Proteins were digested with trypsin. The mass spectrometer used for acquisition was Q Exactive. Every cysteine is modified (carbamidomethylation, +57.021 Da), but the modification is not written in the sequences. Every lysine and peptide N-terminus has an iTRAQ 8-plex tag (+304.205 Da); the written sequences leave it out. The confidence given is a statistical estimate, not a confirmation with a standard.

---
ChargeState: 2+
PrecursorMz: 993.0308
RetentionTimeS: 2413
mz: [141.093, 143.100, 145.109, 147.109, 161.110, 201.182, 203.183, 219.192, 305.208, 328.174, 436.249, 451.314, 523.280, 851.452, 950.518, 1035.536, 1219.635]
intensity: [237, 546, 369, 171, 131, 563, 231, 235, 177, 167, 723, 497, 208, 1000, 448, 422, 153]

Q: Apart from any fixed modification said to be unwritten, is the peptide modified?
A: None.

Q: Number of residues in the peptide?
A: 12 amino acid residues.

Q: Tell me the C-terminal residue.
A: Lysine [K].

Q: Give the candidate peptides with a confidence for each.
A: MSTLNVGPDEWK
Confidence: very strong, 99%

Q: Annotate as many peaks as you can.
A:
305.208: tag ion
436.249: b1
451.314: y1
523.280: b2
851.452: b5
950.518: b6
1035.536: y6

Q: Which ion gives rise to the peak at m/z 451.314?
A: m/z 451.314 is y1: the last residue (K), charge 1+.